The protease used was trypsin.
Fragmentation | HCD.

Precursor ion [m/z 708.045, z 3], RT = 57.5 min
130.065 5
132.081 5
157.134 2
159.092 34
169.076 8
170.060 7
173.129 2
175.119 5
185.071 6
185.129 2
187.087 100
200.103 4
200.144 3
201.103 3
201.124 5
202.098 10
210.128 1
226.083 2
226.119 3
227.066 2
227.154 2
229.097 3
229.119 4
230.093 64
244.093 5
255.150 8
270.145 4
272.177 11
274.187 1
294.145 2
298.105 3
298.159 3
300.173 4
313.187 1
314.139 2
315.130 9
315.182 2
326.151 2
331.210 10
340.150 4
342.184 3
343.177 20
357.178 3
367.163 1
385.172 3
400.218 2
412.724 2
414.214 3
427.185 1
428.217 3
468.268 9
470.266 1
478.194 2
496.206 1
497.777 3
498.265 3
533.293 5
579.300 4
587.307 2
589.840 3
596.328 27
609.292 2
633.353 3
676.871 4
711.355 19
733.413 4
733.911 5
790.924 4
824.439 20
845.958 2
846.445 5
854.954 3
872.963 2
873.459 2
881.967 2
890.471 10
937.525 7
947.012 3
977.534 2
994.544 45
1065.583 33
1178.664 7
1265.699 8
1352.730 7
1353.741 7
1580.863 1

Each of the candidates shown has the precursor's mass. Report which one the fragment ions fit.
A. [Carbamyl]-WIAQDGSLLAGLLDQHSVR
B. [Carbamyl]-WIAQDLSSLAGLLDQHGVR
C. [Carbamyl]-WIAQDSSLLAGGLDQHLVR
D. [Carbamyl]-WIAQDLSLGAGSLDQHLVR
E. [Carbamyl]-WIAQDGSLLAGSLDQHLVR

Option B, [Carbamyl]-WIAQDLSSLAGLLDQHGVR. Matched b and y ion counts: 11 for A, 27 for B, 18 for C, 15 for D and 11 for E.

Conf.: probable
Fragment ions:
157.13: IA-CO internal
159.09: imm W
173.13: LS-CO internal
175.12: y1
185.13: IA internal
200.10: AQ internal
201.12: LS internal
202.10: a1
229.12: DL internal
230.09: b1
244.09: QD internal
274.19: y2
313.19: IAQ internal
315.13: AQD internal
315.18: a2
331.21: y3
343.18: b2
357.18: QDL internal
412.72: y7^2
414.21: b3
428.22: IAQD internal
468.27: y4
497.78: y9^2
533.29: y10^2
579.30: y5-NH3
589.84: y11^2
596.33: y5
633.35: y12^2
676.87: y13^2
711.36: y6
733.41: y14^2
733.91: y14^2 M+1
790.92: y15^2
824.44: y7
846.45: y16-NH3^2
854.95: y16^2
881.97: y17-NH3^2
890.47: y17^2
937.53: y8
947.01: y18^2
994.54: y9
1065.58: y10
1178.66: y11
1265.70: y12
1352.73: y13
1353.74: y13 M+1